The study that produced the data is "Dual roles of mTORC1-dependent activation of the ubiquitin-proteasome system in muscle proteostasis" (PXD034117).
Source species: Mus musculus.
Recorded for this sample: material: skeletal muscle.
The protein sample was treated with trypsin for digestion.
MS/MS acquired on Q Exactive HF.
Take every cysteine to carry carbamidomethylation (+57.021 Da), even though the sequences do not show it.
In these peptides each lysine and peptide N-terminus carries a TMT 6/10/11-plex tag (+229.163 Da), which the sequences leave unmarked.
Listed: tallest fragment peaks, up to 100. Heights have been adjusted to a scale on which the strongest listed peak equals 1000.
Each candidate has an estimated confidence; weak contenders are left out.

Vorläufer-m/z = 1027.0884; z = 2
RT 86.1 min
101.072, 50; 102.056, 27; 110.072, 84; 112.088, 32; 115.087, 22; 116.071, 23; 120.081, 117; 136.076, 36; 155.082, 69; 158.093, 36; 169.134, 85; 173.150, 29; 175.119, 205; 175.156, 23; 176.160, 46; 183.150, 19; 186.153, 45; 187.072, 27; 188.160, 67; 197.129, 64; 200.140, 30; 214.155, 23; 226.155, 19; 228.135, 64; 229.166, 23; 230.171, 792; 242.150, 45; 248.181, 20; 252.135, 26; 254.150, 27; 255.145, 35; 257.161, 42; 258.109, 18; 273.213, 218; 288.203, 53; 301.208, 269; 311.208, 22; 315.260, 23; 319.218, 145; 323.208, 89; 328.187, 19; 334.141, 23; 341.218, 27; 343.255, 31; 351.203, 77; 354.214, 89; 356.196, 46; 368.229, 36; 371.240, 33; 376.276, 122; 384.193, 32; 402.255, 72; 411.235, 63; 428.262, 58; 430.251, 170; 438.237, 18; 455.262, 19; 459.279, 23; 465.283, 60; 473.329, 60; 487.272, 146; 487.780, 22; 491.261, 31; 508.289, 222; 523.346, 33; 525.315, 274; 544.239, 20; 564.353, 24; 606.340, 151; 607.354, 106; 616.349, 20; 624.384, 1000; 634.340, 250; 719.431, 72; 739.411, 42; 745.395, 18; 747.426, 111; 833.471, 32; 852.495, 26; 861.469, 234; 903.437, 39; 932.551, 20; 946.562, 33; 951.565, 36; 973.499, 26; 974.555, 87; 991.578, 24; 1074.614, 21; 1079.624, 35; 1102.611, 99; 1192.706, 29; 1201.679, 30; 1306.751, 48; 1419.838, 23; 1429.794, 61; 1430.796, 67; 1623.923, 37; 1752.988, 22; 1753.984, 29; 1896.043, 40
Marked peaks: 175.119 = y1 +R, 371.240 = y3 +PV, 428.262 = y4 +G, 525.315 = y5 +P, 624.384 = y6 +V, 739.411 = y7 +D, 852.495 = y8 +I, 951.565 = y9 +V, 1079.624 = y10 +Q, 1192.706 = y11 +L, 1306.751 = y12 +N, 1419.838 = y13 +I, 1623.923 = y15 +GF, 301.208 = b1 +A, 430.251 = b2 +E, 487.272 = b3 +G, 634.340 = b4 +F, 747.426 = b5 +I, 861.469 = b6 +N, 974.555 = b7 +L, 1102.611 = b8 +Q, 1201.679 = b9 +V, 1429.794 = b11 +ID, 158.093 = y1-NH3, 257.161 = y2-NH3, 354.214 = y3-NH3, 411.235 = y4-NH3, 508.289 = y5-NH3, 607.354 = y6-NH3, 273.213 = a1, 402.255 = a2, 459.279 = a3, 719.431 = a5, 833.471 = a6, 946.562 = a7, 1074.614 = a8, 155.082 = int(PG), 169.134 = int(VP-CO), 187.072 = int(EG), 197.129 = int(VP), 200.140 = int(IN-CO), 214.155 = int(LQ-CO), 228.135 = int(IN), 242.150 = int(LQ), 252.135 = int(PGP), 254.150 = int(VPG), 328.187 = int(VID), 334.141 = int(EGF), 341.218 = int(INL), 351.203 = int(VPGP), 356.196 = int(NLQ), 455.262 = int(NLQV), 101.072 = imm(Q), 102.056 = imm(E), 112.088 = imm(R-NH3), 120.081 = imm(F), 230.171 = tag ion, 1430.796 = b11 M+1
Leading candidate: AEGFINLQVIDVPGPVR - 0.99
Modified residues: only the fixed ones
Calculated mass: 2052.1571 Da
Share of listed intensity explained: 78%
Cleavages seen: 15 of 16
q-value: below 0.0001
Measured neutral mass: 2052.162 Da
Order taken from the database: P15-V16